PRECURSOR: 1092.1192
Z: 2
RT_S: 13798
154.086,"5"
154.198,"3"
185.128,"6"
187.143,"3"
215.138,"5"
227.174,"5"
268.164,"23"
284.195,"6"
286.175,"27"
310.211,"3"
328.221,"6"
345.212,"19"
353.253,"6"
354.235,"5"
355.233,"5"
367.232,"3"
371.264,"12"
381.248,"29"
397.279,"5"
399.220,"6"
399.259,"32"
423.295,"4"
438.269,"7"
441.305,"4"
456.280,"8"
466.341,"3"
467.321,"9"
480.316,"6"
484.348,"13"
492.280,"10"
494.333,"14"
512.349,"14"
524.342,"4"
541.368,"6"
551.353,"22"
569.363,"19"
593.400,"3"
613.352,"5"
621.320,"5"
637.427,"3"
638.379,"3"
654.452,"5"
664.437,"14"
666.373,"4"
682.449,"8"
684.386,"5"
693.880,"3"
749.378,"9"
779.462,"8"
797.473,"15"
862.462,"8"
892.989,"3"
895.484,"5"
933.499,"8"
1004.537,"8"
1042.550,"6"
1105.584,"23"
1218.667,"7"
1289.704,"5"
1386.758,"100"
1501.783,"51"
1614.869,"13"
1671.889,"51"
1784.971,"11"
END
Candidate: LATLLGLDPAITAALQEFPTK (confident, 99%)
Chemical formula: C101H167N23O30; Calculated monoisotopic mass: 2182.2249 Da; Error: -0.5 ppm; Bonds covered: 17 of 20; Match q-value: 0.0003; Residues the ladder does not order: L1-A2, P19-K21
Ions assigned: 1386.758 = y13; 1671.889 = y16; 1501.783 = y14; 399.259 = b4; 381.248 = b4-H2O; 286.175 = b3; 1105.584 = y10; 268.164 = b3-H2O; 551.353 = b6-H2O; 345.212 = y3; 569.363 = b6; 797.473 = b8; 494.333 = b5-H2O; 664.437 = b7-H2O; 1614.869 = y15; 371.264 = a4; 1784.971 = y17; 492.280 = y4; 749.378 = y6; 779.462 = b8-H2O; 933.499 = y8; 1004.537 = y9; 682.449 = b7; 862.462 = y7; 1218.667 = y11; 541.368 = a6; 399.220 = int. LGLD; 328.221 = int. TLL; 284.195 = int. LLG; 185.128 = b2; 621.320 = y5; 227.174 = int. LL; 215.138 = int. TL; 397.279 = int. LLGL; 654.452 = a7; 1289.704 = y12; 693.880 = y13^2+; 310.211 = int. TLL-H2O; 187.143 = int. TL-CO; 892.989 = y17^2+

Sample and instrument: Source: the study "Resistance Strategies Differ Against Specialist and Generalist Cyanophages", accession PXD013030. Experimental condition: organism: Synechococcus; treatment: cyanophage infection. Proteins were subjected to digestion with trypsin. Fragmentation by HCD; spectra measured on Q Exactive.